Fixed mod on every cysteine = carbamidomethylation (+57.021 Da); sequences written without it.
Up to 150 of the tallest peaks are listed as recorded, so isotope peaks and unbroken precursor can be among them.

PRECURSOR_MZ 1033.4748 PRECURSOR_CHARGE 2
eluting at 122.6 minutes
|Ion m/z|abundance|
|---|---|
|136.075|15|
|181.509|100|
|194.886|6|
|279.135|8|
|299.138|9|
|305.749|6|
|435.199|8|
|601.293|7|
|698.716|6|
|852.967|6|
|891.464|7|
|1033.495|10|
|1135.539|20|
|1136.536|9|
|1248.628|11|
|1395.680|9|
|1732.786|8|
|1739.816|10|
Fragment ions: 136.075 imm. Y, 299.138 a2, 435.199 y3, 891.464 y7, 1135.539 y9, 1136.536 y9 isotope, 1248.628 y10, 1395.680 y11, 1739.816 y15
Assignment: YYGGTEFIDELETLCQK
Confidence in the match: 90%
Elemental formula: C92H136N20O32S
Intensity explained: 39%
Cleavages seen: 6 of 16
Organism: Homo sapiens
Precursor neutral mass: 2064.935 Da

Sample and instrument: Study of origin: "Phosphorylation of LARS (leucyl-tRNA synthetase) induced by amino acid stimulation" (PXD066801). Organism: Homo sapiens. Sample details: strain: HEK293T; material: cells; genotype: overexpression of FLAG-tagged LARS; extract: anti-FLAG affinity purification, in-gel digest of LARS band. The proteins had been digested by trypsin. Spectra were acquired on Orbitrap Eclipse.